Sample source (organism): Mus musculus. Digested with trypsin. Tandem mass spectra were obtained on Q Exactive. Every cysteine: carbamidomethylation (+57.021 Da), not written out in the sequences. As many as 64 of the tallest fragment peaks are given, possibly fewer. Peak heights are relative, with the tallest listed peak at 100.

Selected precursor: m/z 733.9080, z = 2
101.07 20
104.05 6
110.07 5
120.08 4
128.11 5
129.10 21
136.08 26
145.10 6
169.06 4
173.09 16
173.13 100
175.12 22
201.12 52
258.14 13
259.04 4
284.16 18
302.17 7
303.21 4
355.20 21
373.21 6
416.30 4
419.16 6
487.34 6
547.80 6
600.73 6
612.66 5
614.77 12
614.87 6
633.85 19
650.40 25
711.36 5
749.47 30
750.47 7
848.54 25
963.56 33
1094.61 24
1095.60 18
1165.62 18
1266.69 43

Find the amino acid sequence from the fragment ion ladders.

The precursor is at m/z 733.9080, its charge is 2+, and its neutral mass is 1465.801 Da.

y-ion ladder, read starting at the C-terminus, from H2O plus a proton (19.018):
y1 175.12: +156.10 = R
y2 303.21: +128.09 = K
y3 416.30: +113.09 = L/I
y4 487.34: +71.04 = A
y5 650.40: +163.06 = Y
y6 749.47: +99.07 = V
y7 848.54: +99.07 = V
y8 963.56: +115.02 = D
y9 1094.61: +131.05 = M
y11 1266.69: +172.08 = possibly A + T (order not shown)
Last y -> MH+ (whole peptide): 200.12 = possibly L/I + S, or T + V (order not shown)

b-ion series, N-terminus onward, starting at 1.007 (a proton):
b2 201.12: +200.11 = possibly L/I + S, or T + V (order not shown)
b3 302.17: +101.05 = T
b4 373.21: +71.04 = A

Sequence with mass gaps: {200.11}TAMDVVYALKR. I and L are not distinguished.

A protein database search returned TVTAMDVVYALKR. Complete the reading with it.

TV weighs 200.116, for the gap of 200.11.
Calculated mass 1465.796 Da; observed 1465.801 Da.

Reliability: 99%
Annotation:
* 104.05 = imm(M)
* 136.08 = imm(Y)
* 145.10 = internal TA-CO
* 173.09 = internal TA
* 173.13 = a2
* 175.12 = y1
* 201.12 = b2
* 284.16 = b3-H2O
* 302.17 = b3
* 303.21 = y2
* 355.20 = b4-H2O
* 373.21 = b4
* 416.30 = y3
* 419.16 = internal TAMD
* 487.34 = y4
* 547.80 = y9^2+
* 633.85 = y11^2+
* 650.40 = y5
* 749.47 = y6
* 848.54 = y7
* 963.56 = y8
* 1094.61 = y9
* 1266.69 = y11